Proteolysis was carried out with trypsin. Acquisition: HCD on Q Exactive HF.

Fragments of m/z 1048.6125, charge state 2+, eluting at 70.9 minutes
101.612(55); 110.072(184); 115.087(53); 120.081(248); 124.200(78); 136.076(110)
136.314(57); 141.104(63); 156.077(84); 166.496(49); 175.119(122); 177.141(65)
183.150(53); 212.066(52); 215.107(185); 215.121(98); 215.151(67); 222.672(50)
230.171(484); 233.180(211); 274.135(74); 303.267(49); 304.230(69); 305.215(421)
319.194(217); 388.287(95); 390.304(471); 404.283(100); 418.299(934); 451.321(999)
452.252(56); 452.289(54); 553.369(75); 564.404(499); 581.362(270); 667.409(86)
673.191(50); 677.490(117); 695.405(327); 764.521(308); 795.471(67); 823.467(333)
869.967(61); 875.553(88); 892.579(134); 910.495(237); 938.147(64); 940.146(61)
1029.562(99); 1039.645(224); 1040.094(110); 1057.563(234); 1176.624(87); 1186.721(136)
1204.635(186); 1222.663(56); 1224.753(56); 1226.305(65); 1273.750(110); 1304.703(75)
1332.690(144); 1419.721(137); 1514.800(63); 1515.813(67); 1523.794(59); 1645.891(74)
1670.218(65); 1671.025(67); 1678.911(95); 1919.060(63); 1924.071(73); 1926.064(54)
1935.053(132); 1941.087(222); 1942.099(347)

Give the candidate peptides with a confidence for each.
[TMTpro]-IYNQSFFQSLLK[TMTpro] (prob. 99%)

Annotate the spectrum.
120.08 immonium F, 136.08 immonium Y, 305.22 whole tag, 390.30 a1, 418.30 b1, 451.32 y1, 553.37 a2, 564.40 y2, 581.36 b2, 667.41 a3, 677.49 y3, 695.41 b3, 764.52 y4, 795.47 a4, 823.47 b4, 875.55 y5-17, 892.58 y5, 910.50 b5, 1039.65 y6, 1040.09 parent-17^2, 1057.56 b6, 1186.72 y7, 1204.64 b7, 1273.75 y8, 1304.70 a8, 1332.69 b8, 1419.72 b9, 1514.80 b10-18, 1515.81 b10-18 isotope, 1645.89 b11, 1678.91 y11

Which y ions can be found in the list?
y1, y2, y3, y4, y5, y6, y7, y8 and y11.

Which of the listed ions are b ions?
b1, b2, b3, b4, b5, b6, b7, b8, b9 and b11.

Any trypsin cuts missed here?
Zero missed sites.

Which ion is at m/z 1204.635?
The identity of the m/z 1204.635 peak is b7: the first 7 residues (IYNQSFF), charge 1+.